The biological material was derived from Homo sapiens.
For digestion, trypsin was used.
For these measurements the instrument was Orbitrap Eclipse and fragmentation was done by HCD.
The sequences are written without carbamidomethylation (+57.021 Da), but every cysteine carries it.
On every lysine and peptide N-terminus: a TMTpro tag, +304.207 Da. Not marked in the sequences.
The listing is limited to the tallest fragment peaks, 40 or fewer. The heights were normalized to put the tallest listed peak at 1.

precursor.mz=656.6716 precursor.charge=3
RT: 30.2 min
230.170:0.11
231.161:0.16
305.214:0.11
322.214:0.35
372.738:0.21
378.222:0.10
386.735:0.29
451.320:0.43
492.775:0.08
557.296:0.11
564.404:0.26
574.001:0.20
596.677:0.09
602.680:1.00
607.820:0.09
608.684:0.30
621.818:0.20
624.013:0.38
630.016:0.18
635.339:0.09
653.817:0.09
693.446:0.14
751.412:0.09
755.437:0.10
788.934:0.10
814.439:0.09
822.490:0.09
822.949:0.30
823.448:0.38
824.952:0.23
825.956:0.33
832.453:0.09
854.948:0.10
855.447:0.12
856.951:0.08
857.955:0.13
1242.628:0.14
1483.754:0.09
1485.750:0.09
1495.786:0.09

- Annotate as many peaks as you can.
  y1 = 451.32, y2 = 564.40, y3 = 693.45, y4 = 822.49, b1(2+) = 231.16, b3-H3PO4(2+) = 322.21, b4-H3PO4(2+) = 386.74, b8-H3PO4(2+) = 653.82, prec-H3PO4(3+) = 624.01, prec-CH4SO(3+) = 635.34, intact tag = 305.21

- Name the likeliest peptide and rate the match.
  RIS(+79.97)EM(+15.99)EEELK
Certainty: high, 99%

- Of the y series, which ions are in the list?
  y1, y2, y3 and y4.

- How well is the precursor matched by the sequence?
  The calculated m/z comes out at 656.6717, for an error of -0.1 ppm.

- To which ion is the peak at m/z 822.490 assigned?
  Identity of m/z 822.490: y4 - the last 4 residues (EELK), charge 1+.